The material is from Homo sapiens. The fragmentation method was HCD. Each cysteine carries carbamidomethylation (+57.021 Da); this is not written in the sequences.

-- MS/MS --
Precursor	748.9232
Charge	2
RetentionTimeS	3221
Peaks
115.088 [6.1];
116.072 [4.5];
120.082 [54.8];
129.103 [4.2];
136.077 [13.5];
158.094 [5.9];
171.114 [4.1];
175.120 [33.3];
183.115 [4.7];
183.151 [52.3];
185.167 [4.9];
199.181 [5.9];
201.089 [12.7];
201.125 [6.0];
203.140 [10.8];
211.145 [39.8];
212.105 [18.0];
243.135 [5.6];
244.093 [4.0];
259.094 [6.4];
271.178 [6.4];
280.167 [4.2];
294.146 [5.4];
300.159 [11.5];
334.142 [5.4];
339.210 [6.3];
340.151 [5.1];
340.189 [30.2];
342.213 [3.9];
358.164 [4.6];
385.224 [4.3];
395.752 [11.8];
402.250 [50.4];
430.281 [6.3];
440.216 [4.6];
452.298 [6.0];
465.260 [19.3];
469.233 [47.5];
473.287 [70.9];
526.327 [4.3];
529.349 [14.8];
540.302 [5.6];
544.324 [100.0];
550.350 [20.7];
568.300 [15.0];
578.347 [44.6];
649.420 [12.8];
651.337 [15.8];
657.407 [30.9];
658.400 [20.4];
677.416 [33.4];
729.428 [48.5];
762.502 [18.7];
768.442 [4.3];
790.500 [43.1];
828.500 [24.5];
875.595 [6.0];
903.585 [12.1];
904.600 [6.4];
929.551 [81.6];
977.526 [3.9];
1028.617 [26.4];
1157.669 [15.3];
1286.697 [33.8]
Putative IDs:
* PLEEVTVAEVLAAR [99%]
Mods: none | Calculated mass: 1495.8246 Da | Precursor mass error: +4.8 ppm | Explained intensity: 46% | Cleavages seen: 10 of 13 | From protein: Arylsulfatase A (ARSA, P15289) | Residues: 101-114 | Organism: Homo sapiens | Order not fixed by the main ion series: P1-L2, L11-A13
Fragment matches: y1-17 = 158.094 | int. VA = 171.114 | y1 = 175.120 | int. VT-18 = 183.115 | a2 = 183.151 | int. AE = 201.089 | int. VT = 201.125 | b2 = 211.145 | int. LE = 243.135 | int. EE = 259.094 | int. VAE = 300.159 | int. EEV-18 = 340.151 | b3 = 340.189 | int. EEV = 358.164 | y4 = 430.281 | b4 = 469.233 | y5 = 529.349 | b5 = 568.300 | b6-18 = 651.337 | y6 = 658.400 | y7 = 729.428 | y8 = 828.500 | y9 = 929.551 | y10 = 1028.617 | y11 = 1157.669 | y12 = 1286.697